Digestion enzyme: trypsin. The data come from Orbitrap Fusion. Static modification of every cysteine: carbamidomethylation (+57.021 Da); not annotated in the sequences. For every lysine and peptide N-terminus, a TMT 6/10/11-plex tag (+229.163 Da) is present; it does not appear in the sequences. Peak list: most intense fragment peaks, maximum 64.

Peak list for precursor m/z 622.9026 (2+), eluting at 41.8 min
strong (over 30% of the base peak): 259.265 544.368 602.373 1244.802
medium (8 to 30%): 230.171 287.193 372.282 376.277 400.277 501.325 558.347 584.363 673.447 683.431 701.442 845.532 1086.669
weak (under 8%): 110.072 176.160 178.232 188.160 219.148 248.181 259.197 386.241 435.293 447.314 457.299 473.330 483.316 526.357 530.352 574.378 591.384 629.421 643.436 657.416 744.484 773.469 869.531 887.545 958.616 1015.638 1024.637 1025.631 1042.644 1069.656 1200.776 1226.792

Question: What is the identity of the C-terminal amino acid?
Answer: Lysine, i.e. K.

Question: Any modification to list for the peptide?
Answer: The answer is no.

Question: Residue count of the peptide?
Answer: Residue count: 8.

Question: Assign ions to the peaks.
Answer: 376.277: y1 +K; 447.314: y2 +A; 544.368: y3 +P; 643.436: y4 +V; 744.484: y5 +T; 845.532: y6 +T; 958.616: y7 +I; 287.193: b1 +G; 400.277: b2 +I; 501.325: b3 +T; 602.373: b4 +T; 701.442: b5 +V; 869.531: b7 +PA; 526.357: y3-18; 483.316: b3-18; 584.363: b4-18; 683.431: b5-18; 259.197: a1; 372.282: a2; 473.330: a3; 574.378: a4; 673.447: a5; 1244.802: prec; 230.171: tag ion

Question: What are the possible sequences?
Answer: GITTVPAK (confidence 99%)

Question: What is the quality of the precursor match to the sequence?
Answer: Computed m/z 622.9026, giving +0.1 ppm error.

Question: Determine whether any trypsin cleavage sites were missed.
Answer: It has none.

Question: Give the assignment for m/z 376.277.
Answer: The ion y1 gives the peak at m/z 376.277; it corresponds to the last residue (K), charge 1+.

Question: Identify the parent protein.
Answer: UPF0750 membrane protein YitT (yitT, P39803), residues 222 to 229.